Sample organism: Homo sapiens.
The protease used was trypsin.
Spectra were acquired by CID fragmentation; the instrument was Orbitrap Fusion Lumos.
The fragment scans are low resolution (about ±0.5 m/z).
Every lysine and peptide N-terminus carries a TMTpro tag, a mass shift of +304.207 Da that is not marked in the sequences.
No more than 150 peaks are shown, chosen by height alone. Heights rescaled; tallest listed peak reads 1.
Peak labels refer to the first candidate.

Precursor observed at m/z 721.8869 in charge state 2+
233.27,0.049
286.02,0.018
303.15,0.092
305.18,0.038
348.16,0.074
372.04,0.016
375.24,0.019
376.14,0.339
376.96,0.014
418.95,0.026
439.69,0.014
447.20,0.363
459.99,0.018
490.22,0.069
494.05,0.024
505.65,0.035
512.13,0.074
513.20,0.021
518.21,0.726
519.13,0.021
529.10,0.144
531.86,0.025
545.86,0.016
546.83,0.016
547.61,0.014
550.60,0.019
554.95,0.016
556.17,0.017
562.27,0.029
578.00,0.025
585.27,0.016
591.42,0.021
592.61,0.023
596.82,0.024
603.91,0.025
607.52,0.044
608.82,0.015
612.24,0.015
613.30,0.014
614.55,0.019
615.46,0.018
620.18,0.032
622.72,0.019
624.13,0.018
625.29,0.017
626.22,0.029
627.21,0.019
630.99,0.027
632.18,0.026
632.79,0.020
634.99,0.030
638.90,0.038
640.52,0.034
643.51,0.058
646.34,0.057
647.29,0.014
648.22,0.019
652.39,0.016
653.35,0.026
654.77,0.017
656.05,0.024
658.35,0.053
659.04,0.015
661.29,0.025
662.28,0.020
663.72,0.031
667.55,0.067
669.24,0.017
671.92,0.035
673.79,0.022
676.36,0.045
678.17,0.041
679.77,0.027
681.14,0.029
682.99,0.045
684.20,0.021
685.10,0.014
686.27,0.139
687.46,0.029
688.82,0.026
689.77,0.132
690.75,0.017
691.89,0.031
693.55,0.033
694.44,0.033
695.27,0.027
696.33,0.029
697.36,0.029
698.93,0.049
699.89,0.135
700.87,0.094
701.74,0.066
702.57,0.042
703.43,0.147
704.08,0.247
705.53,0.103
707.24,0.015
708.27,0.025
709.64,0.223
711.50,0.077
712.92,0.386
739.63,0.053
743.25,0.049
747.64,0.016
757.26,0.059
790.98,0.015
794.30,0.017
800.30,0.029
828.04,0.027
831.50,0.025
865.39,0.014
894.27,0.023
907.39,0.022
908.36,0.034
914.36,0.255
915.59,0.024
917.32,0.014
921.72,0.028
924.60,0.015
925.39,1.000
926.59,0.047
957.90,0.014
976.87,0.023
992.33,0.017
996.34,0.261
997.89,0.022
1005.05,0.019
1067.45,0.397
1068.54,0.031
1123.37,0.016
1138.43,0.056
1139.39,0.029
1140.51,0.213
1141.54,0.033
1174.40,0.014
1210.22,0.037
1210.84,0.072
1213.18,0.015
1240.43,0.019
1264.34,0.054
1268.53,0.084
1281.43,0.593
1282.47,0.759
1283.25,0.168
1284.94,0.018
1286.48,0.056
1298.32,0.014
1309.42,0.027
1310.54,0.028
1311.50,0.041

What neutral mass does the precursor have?
1441.759 Da, found by subtracting 1.00728 from the m/z and multiplying the difference by 2.

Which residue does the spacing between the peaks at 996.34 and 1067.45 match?
For a gap of 71.11, the match is alanine (A), with residue mass 71.04.

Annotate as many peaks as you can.
303.15 y2, 529.10 y4, 757.26 y7, 925.39 y9, 996.34 y10, 1067.45 y11, 376.14 b1, 447.20 b2, 518.21 b3, 686.27 b5, 743.25 b6, 800.30 b7, 914.36 b8, 1140.51 b10, 1268.53 b11, 512.13 y4-NH3, 626.22 y5-NH3, 907.39 y9-H2O, 908.36 y9-NH3, 348.16 a1, 490.22 a3, 658.35 a5, 712.92 parent-H2O²⁺, 376.96 b1+i, 513.20 y4-NH3+i, 519.13 b3+i, 687.46 b5+i, 1068.54 y11+i, 1141.54 b10+i

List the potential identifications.
AAAPAGGNPEQR
Confidence in the match: secure, 99%
Competing matches: none

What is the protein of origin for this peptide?
Male-specific lethal 1 homolog (MSL1, Q68DK7), residues 11 to 22.